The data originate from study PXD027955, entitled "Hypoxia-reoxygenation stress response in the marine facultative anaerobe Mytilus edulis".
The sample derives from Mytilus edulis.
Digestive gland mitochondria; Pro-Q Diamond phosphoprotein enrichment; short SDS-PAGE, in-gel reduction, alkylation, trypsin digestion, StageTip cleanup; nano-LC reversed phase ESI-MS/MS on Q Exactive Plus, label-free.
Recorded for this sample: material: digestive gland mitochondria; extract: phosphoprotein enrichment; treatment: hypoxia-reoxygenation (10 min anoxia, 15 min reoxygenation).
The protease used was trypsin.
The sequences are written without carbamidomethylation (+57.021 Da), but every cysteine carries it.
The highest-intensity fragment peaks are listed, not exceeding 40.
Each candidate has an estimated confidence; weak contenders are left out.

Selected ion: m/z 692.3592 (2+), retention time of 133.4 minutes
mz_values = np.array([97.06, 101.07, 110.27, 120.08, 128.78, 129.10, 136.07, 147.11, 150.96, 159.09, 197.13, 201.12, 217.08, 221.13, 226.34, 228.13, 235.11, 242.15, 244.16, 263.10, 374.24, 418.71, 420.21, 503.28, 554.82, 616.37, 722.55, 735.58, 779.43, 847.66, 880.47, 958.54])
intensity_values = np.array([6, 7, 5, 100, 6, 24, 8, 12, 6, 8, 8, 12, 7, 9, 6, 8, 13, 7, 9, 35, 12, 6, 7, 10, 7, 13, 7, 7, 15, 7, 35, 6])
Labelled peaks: 147.11 y1 +K, 374.24 y3 +NL, 503.28 y4 +E, 616.37 y5 +I, 779.43 y6 +Y, 880.47 y7 +T, 263.10 b2 +FD, 129.10 y1-H2O, 235.11 a2, 228.13 internal-NL, 242.15 internal-LQ, 101.07 Q immonium, 120.08 F immonium, 136.07 Y immonium
Possible sequences:
- FDLQTYIENLK - confident, 99%
Modified residues: none
Precursor error: -3.1 ppm
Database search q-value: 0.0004
Protein: endothelin-converting enzyme 1 (MEDL_24137, A0A8S3RYZ5)
Residues: 112-122
Measured neutral mass: 1382.704 Da
Order not shown by the fragments: F1-D2, L3-Q4, N9-L10